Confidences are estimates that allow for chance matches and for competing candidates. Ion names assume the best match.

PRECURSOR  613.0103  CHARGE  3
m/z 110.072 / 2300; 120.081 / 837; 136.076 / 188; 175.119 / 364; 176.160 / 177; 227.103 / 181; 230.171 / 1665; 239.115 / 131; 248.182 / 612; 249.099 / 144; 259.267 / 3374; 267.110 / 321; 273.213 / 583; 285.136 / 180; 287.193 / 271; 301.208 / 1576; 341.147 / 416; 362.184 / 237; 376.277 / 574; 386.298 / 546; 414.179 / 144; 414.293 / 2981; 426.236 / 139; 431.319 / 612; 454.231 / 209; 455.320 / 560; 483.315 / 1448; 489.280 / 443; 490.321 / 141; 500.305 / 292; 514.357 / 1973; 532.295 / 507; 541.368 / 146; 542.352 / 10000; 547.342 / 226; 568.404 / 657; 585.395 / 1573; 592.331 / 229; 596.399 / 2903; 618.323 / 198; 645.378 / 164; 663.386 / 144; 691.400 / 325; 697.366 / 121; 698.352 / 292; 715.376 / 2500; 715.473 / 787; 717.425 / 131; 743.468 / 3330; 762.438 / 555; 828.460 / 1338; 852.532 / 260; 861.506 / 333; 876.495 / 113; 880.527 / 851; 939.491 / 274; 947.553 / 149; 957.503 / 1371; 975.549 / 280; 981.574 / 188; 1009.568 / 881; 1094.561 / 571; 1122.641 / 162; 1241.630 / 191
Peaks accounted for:
175.119	y(1) +R
489.280	y(4) +NLS
618.323	y(5) +E
715.376	y(6) +P
828.460	y(7) +L
957.503	y(8) +E
1094.561	y(9) +H
1241.630	y(10) +F
287.193	b(1) +(+229.16)-G
483.315	b(3) +PV
596.399	b(4) +L
743.468	b(5) +F
880.527	b(6) +H
1009.568	b(7) +E
697.366	y(6)-H2O
698.352	y(6)-NH3
939.491	y(8)-H2O
455.320	a(3)
568.404	a(4)
715.473	a(5)
852.532	a(6)
981.574	a(7)
341.147	internal PEN
414.179	internal FHE
454.231	internal LPEN
110.072	Imm-H
120.081	Imm-F
230.171	whole tag
Sequences that fit:
1. (+229.16)-GPVLFHELPENLSR	very high
Modifications: a TMT 6/10/11-plex tag on the N-terminus; Calculated mass: 1836.0097 Da; Matched intensity: 46%; Bond coverage: 10 of 13; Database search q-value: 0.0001; Protein: Putative 8-oxo-dGTP diphosphatase YtkD (ytkD, O35013); Measured neutral mass: 1836.009 Da

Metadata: Sample species: Bacillus subtilis PY79. Sample conditions: strain: PY79; material: mature spores; extract: high pH reversed-phase peptide fraction; fraction: 5. Digestion protease: trypsin. For these measurements the instrument was Orbitrap Fusion.